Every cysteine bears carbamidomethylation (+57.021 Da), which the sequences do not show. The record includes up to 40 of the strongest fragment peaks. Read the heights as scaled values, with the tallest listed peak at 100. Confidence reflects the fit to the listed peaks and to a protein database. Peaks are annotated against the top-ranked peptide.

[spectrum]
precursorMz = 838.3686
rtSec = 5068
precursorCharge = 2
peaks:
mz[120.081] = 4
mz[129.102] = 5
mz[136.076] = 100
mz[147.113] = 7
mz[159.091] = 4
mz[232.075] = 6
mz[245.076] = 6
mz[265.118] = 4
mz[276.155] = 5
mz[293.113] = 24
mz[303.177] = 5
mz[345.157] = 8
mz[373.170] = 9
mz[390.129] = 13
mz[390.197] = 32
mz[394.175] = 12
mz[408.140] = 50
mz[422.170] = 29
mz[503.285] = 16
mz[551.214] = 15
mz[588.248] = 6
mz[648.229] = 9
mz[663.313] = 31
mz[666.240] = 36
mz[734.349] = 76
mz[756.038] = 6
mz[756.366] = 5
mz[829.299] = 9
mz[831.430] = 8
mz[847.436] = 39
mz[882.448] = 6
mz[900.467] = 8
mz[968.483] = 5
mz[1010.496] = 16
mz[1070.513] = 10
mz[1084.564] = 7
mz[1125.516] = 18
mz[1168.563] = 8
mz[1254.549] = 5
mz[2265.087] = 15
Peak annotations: 147.113: y1 +K | 276.155: y2 +E | 390.197: y3 +N | 503.285: y4 +I | 663.313: y5 +C | 734.349: y6 +A | 847.436: y7 +I | 1010.496: y8 +Y | 1125.516: y9 +D | 422.170: b3 +(-17.03)-QFY | 551.214: b4 +E | 666.240: b5 +D | 829.299: b6 +Y | 129.102: y1-H2O | 373.170: y3-NH3 | 648.229: b5-H2O | 394.175: a3 | 232.075: int(AC) | 245.076: int(ED) | 265.118: int(YE-CO) | 293.113: int(YE) | 345.157: int(IAC) | 390.129: int(YED-H2O) | 408.140: int(YED) | 120.081: imm(F) | 136.076: imm(Y)
Call: (-17.03)-QFYEDYIACINEK (99%)
Monoisotopic mass: 1674.7236 Da
Intensity explained: 85%
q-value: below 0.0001
From protein: Uncharacterized protein (SMACR_01546, A0A8S9A0V1)
Protein positions: 344-356
Protein's organism: Sordaria macrospora
Neutral mass: 1674.723 Da
Stretches of unproven order: Q1-Y3
Looks chimeric with: KLDLDVDTLAPPTTTEIDELAEHAQSLEQR, charge 4, m/z 837.92; its peaks: 303.177: y2 | 831.430: y7 | 900.467: b8 | 968.483: y8 | 1168.563: y10 | 2265.087: y20

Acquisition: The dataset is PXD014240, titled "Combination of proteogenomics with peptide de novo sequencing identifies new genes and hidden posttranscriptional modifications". In terms of species, the sample is from Sordaria macrospora. Conditions of this sample: strain: R19027 (wild type); genotype: wild type; genome: PRJNA391581; material: mycelium; time: 7 days; medium: BMM liquid medium; method: trypsin digestion, pH 8. The proteins underwent trypsin digestion.